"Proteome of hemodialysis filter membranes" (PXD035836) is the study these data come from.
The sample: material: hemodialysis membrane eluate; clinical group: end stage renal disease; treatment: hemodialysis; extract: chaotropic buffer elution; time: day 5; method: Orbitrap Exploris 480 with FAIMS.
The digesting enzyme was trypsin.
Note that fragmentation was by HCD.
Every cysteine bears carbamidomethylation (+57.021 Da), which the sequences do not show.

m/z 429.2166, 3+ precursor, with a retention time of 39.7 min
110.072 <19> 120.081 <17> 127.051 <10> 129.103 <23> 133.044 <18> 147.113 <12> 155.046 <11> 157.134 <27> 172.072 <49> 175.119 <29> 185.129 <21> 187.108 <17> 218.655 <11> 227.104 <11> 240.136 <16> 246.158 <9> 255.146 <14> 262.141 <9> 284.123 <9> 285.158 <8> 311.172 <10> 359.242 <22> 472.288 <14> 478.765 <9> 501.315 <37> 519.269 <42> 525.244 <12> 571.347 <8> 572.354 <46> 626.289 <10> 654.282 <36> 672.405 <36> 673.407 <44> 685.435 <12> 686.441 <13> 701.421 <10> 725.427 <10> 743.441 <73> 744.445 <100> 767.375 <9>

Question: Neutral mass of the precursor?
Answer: The calculation (m/z − 1.00728) × 3 returns 1284.628 Da.

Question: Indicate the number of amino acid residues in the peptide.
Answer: The peptide has 10 residues.

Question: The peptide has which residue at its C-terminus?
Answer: Arginine, i.e. R.

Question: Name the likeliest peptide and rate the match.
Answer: (pyro)-QRQEELCLAR - 99%

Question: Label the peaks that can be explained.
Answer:
mz,ion
519.269,y4
654.282,b5
175.119,y1
359.242,y3
133.044,imm C(cam)
525.244,b4
626.289,a5
246.158,y2
767.375,b6
Probable co-eluting peptide: GNLANVIR [z=2] - b2 172.072, b3 285.158, y4 501.315, y5 572.354, y6 685.435